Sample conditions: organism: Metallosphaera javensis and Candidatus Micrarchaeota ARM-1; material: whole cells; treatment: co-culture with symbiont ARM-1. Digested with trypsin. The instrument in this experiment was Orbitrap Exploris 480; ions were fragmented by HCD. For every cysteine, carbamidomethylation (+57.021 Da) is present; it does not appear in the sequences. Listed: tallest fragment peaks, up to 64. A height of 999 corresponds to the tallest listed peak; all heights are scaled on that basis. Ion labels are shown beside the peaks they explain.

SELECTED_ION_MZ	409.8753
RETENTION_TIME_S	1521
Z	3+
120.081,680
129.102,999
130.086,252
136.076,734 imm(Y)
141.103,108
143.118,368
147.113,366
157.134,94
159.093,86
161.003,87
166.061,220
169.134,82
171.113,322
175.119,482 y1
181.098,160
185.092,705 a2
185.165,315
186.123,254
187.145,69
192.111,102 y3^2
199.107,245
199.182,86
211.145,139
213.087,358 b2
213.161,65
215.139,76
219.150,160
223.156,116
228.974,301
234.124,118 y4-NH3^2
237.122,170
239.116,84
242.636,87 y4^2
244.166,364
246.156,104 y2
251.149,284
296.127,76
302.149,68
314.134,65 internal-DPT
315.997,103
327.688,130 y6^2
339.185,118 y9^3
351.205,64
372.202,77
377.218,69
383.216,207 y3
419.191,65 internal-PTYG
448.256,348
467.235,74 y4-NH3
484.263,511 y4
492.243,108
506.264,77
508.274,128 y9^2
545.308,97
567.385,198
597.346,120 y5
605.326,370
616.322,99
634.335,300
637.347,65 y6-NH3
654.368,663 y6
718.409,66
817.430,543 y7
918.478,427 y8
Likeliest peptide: PDPTYGITHAR (99%)
Mass error: -0.3 ppm
Matched intensity: 40%
Cleavages seen: 9 of 10
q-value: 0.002
Peptide ends: one end was not made by the enzyme